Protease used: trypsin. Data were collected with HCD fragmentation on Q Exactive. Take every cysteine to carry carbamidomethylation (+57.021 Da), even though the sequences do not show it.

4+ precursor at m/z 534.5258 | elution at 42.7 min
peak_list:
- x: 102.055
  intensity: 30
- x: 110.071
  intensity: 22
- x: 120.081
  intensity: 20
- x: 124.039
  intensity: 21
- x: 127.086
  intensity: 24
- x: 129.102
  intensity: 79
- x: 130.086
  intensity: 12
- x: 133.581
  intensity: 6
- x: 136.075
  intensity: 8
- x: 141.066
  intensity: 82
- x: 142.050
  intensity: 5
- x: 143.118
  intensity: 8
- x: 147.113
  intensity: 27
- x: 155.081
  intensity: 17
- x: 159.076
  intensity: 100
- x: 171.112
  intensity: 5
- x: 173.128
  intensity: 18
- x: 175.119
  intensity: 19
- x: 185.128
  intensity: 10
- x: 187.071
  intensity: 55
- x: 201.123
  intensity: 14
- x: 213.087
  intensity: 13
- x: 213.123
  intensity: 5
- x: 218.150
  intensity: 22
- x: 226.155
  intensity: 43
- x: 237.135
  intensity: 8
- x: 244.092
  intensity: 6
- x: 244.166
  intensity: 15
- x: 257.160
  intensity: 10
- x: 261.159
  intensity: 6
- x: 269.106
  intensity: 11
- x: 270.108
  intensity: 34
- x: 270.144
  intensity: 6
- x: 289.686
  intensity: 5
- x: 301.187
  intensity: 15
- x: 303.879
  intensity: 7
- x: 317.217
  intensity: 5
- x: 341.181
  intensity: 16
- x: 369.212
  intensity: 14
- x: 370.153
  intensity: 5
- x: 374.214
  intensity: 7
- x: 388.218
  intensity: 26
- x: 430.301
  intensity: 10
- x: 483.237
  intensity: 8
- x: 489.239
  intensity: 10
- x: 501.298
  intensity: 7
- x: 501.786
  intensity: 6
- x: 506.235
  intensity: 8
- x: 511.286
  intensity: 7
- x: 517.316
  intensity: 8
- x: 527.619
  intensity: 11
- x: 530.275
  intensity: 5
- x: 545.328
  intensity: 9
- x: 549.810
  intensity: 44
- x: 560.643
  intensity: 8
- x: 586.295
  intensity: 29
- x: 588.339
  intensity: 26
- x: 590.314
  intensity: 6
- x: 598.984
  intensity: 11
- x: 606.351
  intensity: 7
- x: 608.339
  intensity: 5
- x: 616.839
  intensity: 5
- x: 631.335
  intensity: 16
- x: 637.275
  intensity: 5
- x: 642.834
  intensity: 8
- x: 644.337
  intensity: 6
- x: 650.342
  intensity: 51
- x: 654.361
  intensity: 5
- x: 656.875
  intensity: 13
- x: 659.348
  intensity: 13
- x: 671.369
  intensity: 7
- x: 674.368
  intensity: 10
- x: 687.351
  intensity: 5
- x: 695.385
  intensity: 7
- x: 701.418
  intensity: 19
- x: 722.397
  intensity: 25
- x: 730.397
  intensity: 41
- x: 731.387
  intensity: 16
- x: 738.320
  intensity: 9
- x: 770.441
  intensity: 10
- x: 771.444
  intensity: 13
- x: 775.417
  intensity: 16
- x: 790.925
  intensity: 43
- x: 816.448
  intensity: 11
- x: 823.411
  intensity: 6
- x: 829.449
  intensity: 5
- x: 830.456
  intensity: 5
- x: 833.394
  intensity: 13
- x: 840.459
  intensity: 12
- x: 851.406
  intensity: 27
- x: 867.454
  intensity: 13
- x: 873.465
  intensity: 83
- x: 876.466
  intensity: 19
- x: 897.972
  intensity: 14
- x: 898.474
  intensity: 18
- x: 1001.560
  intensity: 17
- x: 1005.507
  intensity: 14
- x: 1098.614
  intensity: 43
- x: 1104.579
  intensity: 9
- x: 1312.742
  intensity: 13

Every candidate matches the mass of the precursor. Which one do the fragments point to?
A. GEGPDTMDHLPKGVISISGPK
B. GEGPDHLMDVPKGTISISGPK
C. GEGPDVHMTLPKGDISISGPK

C
Per candidate, the matched b and y ions number 15 for A, 15 for B and 26 for C.

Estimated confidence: 99%
Labelled peaks: 102.055: E immonium, 110.071: H immonium, 127.086: int GP-CO, 129.102: y1-H2O, 130.086: y1-NH3, 147.113: y1, 155.081: int GP, 159.076: a2, 173.128: int IS-CO, 187.071: b2, 201.123: int IS, 213.087: int PD, 226.155: y2-H2O, 237.135: int VH, 244.092: b3, 244.166: y2, 269.106: int HM, 270.108: int GPD, 301.187: y3, 370.153: int HMT, 388.218: y4, 483.237: int HMTL, 501.298: y5, 511.286: int PKGDI, 527.619: y15^3, 549.810: y11^2, 560.643: y16^3, 588.339: y6, 598.984: y17^3, 606.351: y12^2, 631.335: y18^3, 650.342: y19^3, 656.875: y13^2, 701.418: y7, 722.397: y14^2, 790.925: y15^2, 816.448: y8, 840.459: y16^2, 873.465: y9, 897.972: y17^2, 898.474: y17^2+i, 1001.560: y10, 1098.614: y11, 1312.742: y13